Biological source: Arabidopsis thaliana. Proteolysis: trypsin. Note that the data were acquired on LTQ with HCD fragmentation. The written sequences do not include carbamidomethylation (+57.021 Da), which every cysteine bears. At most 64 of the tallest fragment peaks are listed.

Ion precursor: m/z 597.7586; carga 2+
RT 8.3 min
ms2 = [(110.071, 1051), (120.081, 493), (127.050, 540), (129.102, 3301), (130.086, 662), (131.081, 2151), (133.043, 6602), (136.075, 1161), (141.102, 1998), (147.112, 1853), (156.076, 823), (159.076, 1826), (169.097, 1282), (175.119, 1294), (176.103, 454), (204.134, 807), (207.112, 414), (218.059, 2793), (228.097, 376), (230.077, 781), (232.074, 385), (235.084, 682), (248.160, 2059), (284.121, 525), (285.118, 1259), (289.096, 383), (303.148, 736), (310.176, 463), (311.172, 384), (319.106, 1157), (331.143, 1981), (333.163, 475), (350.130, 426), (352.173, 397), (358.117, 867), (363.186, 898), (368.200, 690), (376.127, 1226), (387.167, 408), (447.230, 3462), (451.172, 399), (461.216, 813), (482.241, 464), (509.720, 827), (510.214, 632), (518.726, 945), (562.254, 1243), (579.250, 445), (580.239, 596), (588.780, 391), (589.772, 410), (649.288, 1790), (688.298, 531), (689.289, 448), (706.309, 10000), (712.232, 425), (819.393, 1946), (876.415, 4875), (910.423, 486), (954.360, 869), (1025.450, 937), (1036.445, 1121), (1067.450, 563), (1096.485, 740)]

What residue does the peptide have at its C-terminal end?
Arginine [R].

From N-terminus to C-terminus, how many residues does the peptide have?
12 residues in total.

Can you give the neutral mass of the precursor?
The m/z less the proton mass (1.00728), all multiplied by 2, is 1193.503 Da.

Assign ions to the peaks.
y1 (175.119) | y4 (447.230) | y5 (562.254) | y6 (649.288) | y7 (706.309) | y8 (819.393) | y9 (876.415) | y10 (1036.445) | y10^2+ (518.726) | b2 (159.076) | b3 (319.106) | b4 (376.127) | y7-H2O (688.298) | y7-NH3 (689.289) | y10-H2O^2+ (509.720) | y10-NH3^2+ (510.214) | b4-H2O (358.117) | a2 (131.081) | internal CG (218.059) | internal AC (232.074) | internal ACG (289.096) | internal CGL (331.143) | imm C(cam) (133.043)

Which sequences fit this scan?
SACGLGSDGTNR 90%

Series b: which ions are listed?
b2, b3 and b4.

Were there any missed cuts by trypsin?
Zero.

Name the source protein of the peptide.
L-arabinokinase (ARA1, O23461), residues 941 to 952; it is shared, with other genes numbering 3.

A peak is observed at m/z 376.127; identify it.
The ion b4 gives the peak at m/z 376.127; it corresponds to the first 4 residues (SACG), charge 1+.